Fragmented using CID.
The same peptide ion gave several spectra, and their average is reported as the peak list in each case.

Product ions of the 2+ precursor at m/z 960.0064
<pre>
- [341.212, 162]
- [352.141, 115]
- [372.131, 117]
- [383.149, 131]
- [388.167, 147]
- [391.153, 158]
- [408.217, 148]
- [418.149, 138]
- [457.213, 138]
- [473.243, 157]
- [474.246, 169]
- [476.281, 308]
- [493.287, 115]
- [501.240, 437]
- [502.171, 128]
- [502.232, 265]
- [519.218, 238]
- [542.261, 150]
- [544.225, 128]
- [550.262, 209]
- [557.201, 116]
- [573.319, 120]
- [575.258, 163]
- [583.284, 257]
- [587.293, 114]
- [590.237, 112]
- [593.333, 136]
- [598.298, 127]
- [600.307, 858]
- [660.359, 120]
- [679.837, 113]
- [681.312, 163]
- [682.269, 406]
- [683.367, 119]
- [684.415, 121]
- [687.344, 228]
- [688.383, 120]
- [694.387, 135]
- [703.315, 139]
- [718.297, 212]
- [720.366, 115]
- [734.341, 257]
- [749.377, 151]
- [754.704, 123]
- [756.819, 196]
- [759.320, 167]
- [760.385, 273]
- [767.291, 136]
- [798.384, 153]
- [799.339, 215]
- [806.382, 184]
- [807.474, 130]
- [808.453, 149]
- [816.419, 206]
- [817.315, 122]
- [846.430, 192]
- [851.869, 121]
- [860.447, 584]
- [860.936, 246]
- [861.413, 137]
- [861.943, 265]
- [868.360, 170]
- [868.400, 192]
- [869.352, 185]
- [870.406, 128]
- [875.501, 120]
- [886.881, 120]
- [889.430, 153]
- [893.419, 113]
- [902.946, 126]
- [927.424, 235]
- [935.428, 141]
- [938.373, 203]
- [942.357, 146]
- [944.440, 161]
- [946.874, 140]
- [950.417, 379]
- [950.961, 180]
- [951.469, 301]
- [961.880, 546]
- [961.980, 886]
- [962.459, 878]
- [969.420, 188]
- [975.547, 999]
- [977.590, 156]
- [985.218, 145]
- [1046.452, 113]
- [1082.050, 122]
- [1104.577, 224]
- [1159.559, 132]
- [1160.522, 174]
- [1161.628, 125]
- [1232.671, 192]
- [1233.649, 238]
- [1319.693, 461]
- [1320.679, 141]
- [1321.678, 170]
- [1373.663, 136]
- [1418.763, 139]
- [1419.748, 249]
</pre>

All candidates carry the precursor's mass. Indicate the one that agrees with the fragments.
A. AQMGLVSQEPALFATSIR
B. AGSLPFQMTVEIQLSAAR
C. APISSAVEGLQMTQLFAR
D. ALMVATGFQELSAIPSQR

A, i.e. AQMGLVSQEPALFATSIR.

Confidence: 99%
Peak assignments:
b4: 388.167
y4: 476.281
b5: 501.240
b6-17: 583.284
b6: 600.307
y12^2+: 660.359
b7: 687.344
y6: 694.387
b8-17: 798.384
y7: 807.474
y16^2+: 860.447
y16^2+ isotope: 860.936
b9-17: 927.424
b9: 944.440
precursor-17^2+: 951.469
y9: 975.547
y10: 1104.577
y11: 1232.671
y12: 1319.693
y12 isotope: 1320.679
y12 2nd isotope: 1321.678
y13: 1418.763